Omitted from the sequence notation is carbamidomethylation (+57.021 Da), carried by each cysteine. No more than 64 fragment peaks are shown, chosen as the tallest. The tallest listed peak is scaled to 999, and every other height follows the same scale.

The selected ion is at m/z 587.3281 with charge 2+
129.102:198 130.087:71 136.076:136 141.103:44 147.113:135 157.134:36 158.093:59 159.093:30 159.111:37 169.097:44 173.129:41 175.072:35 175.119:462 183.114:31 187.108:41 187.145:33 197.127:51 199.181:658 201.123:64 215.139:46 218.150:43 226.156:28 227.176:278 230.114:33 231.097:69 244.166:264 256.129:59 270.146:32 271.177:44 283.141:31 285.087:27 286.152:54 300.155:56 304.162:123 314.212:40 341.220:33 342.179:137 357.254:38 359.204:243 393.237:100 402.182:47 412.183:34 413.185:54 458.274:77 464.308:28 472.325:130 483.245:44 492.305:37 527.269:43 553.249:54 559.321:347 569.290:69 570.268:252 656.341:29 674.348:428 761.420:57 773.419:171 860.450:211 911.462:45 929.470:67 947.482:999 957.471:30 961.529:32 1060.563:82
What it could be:
1) LLSSVDTVPSR	confident, 99%
Elemental formula: C50H88N14O18
Error: +1.3 ppm
Matched intensity: 63%
Bonds covered: 9 of 10
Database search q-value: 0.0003
Source protein: PIH1 domain-containing protein 1 (A0A8R2AN44)
Precursor neutral mass: 1172.642 Da
Ion assignments:
158.093,y1-NH3
159.111,SV-CO internal
169.097,SV-H2O internal
173.129,LS-CO internal
175.072,SS internal
175.119,y1
183.114,LS-H2O internal
187.108,SV internal
197.127,VP internal
199.181,a2
201.123,LS internal
227.176,b2
314.212,b3
342.179,y3-NH3
359.204,y3
458.274,y4
559.321,y5
656.341,y6-H2O
674.348,y6
773.419,y7
860.450,y8
929.470,y9-H2O
947.482,y9
1060.563,y10

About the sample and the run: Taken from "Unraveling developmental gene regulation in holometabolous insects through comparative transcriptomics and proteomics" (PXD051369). The sample was prepared from Bombyx mori. Developmental time course of the silkworm Bombyx mori covering egg, larval, pupal and adult stages, profiled by paired proteomics and 3' RNA-seq from the same whole-animal samples. Five pooled replicates per timepoint were measured by label-free single-shot proteomics to characterise stage-specific protein dynamics and compare them with transcripts and with Drosophila melanogaster. Sample details: material: whole animal; time: pupa, day 3 post-pupation; stage: pupa. Peptides were generated by digestion with trypsin. Setup: Orbitrap Exploris 480, HCD.